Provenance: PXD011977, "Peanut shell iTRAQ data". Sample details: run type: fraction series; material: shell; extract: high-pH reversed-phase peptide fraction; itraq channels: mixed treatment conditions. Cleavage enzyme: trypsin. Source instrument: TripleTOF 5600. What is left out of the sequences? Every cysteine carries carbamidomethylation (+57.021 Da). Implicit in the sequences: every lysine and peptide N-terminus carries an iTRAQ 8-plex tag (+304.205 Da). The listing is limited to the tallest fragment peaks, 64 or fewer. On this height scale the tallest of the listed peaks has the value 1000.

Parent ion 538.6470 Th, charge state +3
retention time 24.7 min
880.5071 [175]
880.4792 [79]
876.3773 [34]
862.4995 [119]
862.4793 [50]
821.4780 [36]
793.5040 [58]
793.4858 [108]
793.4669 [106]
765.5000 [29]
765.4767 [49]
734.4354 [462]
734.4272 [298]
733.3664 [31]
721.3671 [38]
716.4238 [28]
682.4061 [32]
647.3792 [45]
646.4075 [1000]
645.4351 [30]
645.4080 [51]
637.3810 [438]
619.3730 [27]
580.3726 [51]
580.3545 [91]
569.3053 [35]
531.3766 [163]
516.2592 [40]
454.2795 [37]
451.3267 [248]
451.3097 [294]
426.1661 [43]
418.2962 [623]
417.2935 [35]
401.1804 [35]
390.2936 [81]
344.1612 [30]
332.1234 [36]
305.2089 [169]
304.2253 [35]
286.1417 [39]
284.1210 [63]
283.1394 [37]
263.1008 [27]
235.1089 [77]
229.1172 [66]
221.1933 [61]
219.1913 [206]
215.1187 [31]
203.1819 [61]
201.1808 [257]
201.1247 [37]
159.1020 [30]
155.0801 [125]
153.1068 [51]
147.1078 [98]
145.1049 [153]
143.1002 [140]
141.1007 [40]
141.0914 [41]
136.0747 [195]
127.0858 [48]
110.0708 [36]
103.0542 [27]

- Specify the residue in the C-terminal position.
  Residue: lysine (K).

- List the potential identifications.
  LIDFSPGEK (near certain, 99%)

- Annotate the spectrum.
  451.3097 → y1
580.3545 → y2
637.3810 → y3
734.4354 → y4
821.4780 → y5
418.2962 → b1
531.3766 → b2
646.4075 → b3
793.4669 → b4
880.5071 → b5
619.3730 → y3-H2O
716.4238 → y4-H2O
862.4995 → b5-H2O
765.4767 → a4
127.0858 → int(PG-CO)
155.0801 → int(PG)
201.1247 → int(ID-CO)
229.1172 → int(ID)
235.1089 → int(FS)
263.1008 → int(DF)
284.1210 → int(PGE)